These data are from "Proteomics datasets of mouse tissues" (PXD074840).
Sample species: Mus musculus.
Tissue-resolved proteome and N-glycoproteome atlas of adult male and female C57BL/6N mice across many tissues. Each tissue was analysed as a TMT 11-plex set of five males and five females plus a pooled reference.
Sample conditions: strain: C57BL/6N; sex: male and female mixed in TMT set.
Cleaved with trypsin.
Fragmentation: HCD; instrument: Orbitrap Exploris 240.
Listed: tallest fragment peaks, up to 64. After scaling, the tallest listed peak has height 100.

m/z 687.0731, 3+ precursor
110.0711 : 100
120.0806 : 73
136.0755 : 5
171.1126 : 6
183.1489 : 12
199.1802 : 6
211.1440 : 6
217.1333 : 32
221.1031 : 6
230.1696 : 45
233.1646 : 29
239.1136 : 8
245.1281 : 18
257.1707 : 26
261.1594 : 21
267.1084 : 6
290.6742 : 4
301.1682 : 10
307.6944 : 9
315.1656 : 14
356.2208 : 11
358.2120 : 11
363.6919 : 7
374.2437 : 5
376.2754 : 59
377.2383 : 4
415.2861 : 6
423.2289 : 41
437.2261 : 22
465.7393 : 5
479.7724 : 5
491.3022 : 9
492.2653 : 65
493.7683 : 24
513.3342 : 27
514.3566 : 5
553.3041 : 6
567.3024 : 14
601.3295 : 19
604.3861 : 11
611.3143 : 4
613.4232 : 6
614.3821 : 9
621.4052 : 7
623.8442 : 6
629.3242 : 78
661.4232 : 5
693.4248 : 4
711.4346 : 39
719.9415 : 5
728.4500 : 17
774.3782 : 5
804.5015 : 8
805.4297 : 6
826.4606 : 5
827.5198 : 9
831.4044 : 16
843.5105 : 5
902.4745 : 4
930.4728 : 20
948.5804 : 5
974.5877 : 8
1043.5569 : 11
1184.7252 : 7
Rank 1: (+229.16)-SDQVN(+0.98)GVLVLSLLDK(+229.16)
How sure: highly likely, 85%
Elemental formula: C86[13C]8H161N19[15N]2O29
Calculated mass: 2058.1978 Da
Explained intensity: 17%
Backbone bonds with an ion: 8 of 14
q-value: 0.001
Explained peaks: 376.2754 y1, 230.1696 whole tag, 930.4728 b7, 831.4044 b6, 604.3861 y3, 1043.5569 b8, 491.3022 y2, 804.5015 y5, 774.3782 b5, 902.4745 a7